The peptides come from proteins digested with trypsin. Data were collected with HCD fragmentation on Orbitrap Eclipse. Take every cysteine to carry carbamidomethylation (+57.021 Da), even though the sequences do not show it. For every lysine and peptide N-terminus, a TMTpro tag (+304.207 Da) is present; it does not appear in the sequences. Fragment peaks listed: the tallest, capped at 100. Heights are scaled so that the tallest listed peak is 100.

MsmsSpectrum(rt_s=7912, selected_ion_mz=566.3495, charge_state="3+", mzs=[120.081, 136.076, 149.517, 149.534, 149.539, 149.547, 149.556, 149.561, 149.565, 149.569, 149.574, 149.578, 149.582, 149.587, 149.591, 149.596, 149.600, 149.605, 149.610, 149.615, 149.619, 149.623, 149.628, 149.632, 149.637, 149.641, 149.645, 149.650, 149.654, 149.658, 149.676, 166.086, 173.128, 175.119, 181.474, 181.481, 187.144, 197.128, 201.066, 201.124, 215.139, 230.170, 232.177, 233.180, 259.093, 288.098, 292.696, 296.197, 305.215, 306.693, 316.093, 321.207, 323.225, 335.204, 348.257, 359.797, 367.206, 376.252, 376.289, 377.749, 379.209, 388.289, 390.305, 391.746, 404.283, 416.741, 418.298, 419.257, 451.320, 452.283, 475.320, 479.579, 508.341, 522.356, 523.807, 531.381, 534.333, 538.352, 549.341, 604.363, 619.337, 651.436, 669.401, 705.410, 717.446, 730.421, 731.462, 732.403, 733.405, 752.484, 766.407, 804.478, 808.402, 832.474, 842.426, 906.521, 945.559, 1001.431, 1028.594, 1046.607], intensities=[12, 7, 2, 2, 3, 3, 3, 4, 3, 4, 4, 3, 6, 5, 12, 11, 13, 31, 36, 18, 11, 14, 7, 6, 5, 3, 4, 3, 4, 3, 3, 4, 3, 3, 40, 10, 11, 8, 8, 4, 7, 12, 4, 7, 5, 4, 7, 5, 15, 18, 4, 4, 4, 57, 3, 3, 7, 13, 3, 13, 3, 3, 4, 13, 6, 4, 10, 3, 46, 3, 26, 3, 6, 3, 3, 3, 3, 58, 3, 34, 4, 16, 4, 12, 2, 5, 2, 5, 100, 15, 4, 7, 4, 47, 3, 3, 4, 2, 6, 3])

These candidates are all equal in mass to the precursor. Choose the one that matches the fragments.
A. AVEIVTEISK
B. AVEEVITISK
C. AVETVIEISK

(B)
In terms of matched b and y ions, the counts are 8 for A, 11 for B and 9 for C.

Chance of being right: 99%
Fragment assignments:
b(4): 733.405
y(2): 538.352
b(5): 832.474
y(1): 451.320
b(3): 604.363
b(2): 475.320
y(3): 651.436
intact tag: 305.215
y(4): 752.484
b(1): 376.252
a(4): 705.410
a(5): 804.478
b(7)-18: 1028.594
b(6): 945.559
a(1): 348.257
b(7): 1046.607